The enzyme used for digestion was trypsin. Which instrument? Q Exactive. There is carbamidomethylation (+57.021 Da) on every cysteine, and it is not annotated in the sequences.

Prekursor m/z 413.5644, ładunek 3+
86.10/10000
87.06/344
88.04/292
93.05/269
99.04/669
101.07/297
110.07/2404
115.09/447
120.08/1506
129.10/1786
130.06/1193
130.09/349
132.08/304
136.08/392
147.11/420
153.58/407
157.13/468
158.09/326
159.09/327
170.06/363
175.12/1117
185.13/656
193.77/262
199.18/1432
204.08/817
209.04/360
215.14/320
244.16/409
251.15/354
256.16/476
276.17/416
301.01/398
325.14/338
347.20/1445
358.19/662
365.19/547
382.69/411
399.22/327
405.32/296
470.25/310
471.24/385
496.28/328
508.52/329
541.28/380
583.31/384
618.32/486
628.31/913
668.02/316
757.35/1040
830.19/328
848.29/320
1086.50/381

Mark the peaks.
{"399.22": "y3", "470.25": "y4", "541.28": "y5", "628.31": "y6", "757.35": "y7", "471.24": "y9²⁺", "88.04": "y1-H2O", "199.18": "a2", "157.13": "internal-LA-CO", "185.13": "internal-LA", "256.16": "internal-LAA", "86.10": "L/I immonium", "110.07": "H immonium"}

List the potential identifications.
ILAAIESAAHRS
Estimated probability: 0.99
Could also be: nothing close

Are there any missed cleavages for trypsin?
No cut occurred after R11, so the count is 1.

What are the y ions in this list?
y3, y4, y5, y6, y7 and y9.

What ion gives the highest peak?
Identity of m/z 86.10: L/I immonium - the immonium ion of leucine or isoleucine.